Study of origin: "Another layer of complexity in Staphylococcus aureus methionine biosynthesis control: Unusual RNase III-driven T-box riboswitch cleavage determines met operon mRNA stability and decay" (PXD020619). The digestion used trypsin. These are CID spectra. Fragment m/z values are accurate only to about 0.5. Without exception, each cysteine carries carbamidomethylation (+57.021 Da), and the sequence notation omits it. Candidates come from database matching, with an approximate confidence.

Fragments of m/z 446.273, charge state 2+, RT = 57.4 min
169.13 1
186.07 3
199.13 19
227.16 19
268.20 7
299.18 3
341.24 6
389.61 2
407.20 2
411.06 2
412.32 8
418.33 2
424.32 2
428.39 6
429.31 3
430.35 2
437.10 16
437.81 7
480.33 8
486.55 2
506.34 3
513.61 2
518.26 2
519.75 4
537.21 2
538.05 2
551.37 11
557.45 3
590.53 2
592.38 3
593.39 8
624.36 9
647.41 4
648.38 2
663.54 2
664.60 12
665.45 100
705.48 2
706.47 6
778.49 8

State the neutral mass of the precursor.
The value is 890.531 Da, the product of (m/z − 1.00728) and 2.

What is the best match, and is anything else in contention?
ILNAPDLK[+8.0142], probability 0.99

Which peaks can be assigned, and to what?
y2 268.20; y4 480.33; y5 551.37; y6 665.45; y7 778.49; b2 227.16; b3 341.24; b4 412.32; b6 624.36; y6-H2O 647.41; a2 199.13; p-H2O(2+) 437.10

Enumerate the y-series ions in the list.
y2, y4, y5, y6 and y7.